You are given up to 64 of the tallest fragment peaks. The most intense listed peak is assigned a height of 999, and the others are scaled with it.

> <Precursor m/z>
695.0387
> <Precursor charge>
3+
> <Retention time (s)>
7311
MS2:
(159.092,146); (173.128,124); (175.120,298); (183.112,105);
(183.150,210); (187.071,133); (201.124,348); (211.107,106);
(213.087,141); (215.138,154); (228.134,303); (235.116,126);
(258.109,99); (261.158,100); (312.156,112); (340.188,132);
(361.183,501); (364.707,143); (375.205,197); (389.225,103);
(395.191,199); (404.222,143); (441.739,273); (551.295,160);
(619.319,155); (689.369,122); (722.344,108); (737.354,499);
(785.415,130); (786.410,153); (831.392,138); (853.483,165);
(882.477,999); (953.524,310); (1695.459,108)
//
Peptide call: VQFIMPDVTVAPGPNSVVGR [good]
Calculated monoisotopic mass: 2082.0932 Da
Matched intensity: 57%
Bonds covered: 9 of 19
Protein: Superoxide dismutase [Cu-Zn] (sodC, Q1LJP6)
Precursor neutral mass: 2082.094 Da
Peak assignments: 175.120 y1; 364.707 y7(2+); 785.415 y8; 882.477 y9; 441.739 y9(2+); 953.524 y10; 228.134 b2; 375.205 b3; 619.319 b5; 831.392 b7; 211.107 b2-NH3; 689.369 precursor-NH3(3+); 173.128 int(VT-CO); 183.112 int(VT-H2O); 201.124 int(VT); 213.087 int(PD); 261.158 int(FI); 312.156 int(PDV)

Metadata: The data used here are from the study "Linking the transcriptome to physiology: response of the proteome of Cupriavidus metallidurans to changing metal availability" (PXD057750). In terms of species, the sample is from Cupriavidus metallidurans CH34. The sample: medium: Tris-buffered mineral salt medium with sodium gluconate. Digestion enzyme: trypsin. Acquisition details: instrument Orbitrap Exploris 480, fragmentation HCD.